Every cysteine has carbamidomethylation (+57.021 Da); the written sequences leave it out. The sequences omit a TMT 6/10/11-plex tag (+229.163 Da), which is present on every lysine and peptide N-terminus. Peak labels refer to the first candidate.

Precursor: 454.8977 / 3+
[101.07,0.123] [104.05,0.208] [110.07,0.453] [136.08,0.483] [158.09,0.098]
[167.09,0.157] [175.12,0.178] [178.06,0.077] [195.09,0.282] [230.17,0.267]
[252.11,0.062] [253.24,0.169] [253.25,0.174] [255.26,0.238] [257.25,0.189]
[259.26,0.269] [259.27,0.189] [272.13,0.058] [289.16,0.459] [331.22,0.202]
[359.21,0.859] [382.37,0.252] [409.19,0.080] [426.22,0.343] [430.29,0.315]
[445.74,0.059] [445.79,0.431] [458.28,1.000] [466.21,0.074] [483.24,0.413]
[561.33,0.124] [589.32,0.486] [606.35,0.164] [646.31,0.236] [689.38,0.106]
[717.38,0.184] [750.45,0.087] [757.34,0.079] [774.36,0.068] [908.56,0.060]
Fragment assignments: 101.07: immonium Q, 104.05: immonium M, 110.07: immonium H, 136.08: immonium Y, 158.09: y1-NH3, 167.09: internal-GH-CO, 175.12: y1, 195.09: internal-GH, 230.17: intact tag, 252.11: internal-GHG, 272.13: y3-NH3, 289.16: y3, 331.22: a1, 359.21: b1, 409.19: y4-NH3, 426.22: y4, 430.29: a2, 458.28: b2, 466.21: y5-NH3, 483.24: y5, 561.33: a3, 589.32: b3, 646.31: y6, 689.38: a4, 717.38: b4, 757.34: y7-NH3, 774.36: y7
Top candidate: EVMQYGHGGR (very high)
Modified residues: only the fixed ones
Elemental formula: C55[13C]4H92N17[15N]O17S
Calculated monoisotopic mass: 1361.6713 Da
Error: -0.0 ppm
Bonds covered: 8 of 9
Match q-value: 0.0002
Protein match: Endoplasmic reticulum-Golgi intermediate compartment protein 1 (MGAL_10B013827, A0A8B6EDP9)
Precursor neutral mass: 1361.671 Da

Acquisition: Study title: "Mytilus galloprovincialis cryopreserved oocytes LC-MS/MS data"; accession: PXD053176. The specimen is from Mytilus galloprovincialis. Conditions of this sample: material: oocytes; multiplexed conditions: seawater control, DMSO 1.5 M, ethylene glycol 1.5 M, each cryoprotectant with flash freezing or monitored slow freezing; fraction: 3. Cleaved with trypsin. Instrument | LTQ Orbitrap Elite.